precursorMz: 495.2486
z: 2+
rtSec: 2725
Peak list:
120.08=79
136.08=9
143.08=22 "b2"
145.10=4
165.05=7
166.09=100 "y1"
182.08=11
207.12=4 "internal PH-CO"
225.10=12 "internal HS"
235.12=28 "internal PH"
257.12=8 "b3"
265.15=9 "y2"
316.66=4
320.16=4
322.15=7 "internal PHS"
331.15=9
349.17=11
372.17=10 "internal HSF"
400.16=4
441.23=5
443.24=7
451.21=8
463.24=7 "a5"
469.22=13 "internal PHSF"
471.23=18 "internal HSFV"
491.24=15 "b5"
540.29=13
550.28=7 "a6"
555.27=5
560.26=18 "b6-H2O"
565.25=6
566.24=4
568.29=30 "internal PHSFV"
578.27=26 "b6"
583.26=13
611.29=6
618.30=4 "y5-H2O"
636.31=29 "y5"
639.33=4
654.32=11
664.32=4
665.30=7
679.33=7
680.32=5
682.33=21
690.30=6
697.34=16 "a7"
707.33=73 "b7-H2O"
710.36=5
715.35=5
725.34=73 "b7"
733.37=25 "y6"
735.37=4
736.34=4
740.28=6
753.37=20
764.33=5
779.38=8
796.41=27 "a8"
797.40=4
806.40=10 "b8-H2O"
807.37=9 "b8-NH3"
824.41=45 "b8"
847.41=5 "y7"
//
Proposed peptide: AANPHSFVF [firm]
Modified residues: none
Elemental formula: C47H64N12O12
Calculated monoisotopic mass: 988.4767 Da
Bonds covered: 7 of 8
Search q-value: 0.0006
Protein's organism: Homo sapiens

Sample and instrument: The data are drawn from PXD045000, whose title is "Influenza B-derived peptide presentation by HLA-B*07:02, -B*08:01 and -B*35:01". The sample was obtained from Homo sapiens. The sample: strain: C1R.B*35:01; material: B-lymphoblastoid cells; genotype: transfected with HLA-B*35:01; treatment: uninfected; extract: HLA class I peptides immunopurified with W6/32 antibody; fraction: pool 3. Was there a digestion step? No, the peptides were measured without protease treatment. These spectra were measured on Q Exactive.